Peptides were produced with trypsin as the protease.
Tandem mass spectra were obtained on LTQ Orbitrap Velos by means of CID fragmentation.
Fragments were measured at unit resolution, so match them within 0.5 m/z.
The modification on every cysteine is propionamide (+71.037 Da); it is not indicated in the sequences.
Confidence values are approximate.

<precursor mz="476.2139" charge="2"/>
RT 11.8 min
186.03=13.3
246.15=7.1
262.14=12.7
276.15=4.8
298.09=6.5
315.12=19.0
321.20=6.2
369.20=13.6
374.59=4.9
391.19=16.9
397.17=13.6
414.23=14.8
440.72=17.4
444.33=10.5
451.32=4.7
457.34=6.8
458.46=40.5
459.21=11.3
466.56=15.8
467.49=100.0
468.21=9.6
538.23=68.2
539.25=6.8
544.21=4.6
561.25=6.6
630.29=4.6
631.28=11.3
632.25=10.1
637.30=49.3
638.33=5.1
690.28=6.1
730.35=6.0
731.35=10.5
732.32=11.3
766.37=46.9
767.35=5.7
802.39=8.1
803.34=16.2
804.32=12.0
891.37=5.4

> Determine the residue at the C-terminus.
R = arginine.

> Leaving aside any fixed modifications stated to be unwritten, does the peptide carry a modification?
Yes. To be listed: oxidation on M5.

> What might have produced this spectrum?
ANEVM[Oxidation]ESR (99%)

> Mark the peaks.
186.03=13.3 b2
246.15=7.1 none
262.14=12.7 y2
276.15=4.8 none
298.09=6.5 b3-NH3
315.12=19.0 b3
321.20=6.2 none
369.20=13.6 none
374.59=4.9 none
391.19=16.9 y3
397.17=13.6 b4-NH3
414.23=14.8 b4
440.72=17.4 y7^2
444.33=10.5 none
451.32=4.7 none
457.34=6.8 none
458.46=40.5 none
459.21=11.3 none
466.56=15.8 none
467.49=100.0 parent-H2O^2
468.21=9.6 none
538.23=68.2 y4
539.25=6.8 y4+i
544.21=4.6 b5-NH3
561.25=6.6 b5
630.29=4.6 none
631.28=11.3 none
632.25=10.1 none
637.30=49.3 y5
638.33=5.1 y5+i
690.28=6.1 b6
730.35=6.0 none
731.35=10.5 none
732.32=11.3 none
766.37=46.9 y6
767.35=5.7 y6+i
802.39=8.1 none
803.34=16.2 none
804.32=12.0 none
891.37=5.4 none

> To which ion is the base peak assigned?
The signal at m/z 467.49 corresponds to parent-H2O^2, namely the whole peptide after loss of water.

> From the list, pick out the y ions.
y2, y3, y4, y5, y6 and y7.

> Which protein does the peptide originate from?
Glycoside hydrolase, family 4 (CD630_25090, Q182J3), residues 294 to 301.

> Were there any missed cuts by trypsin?
There are none.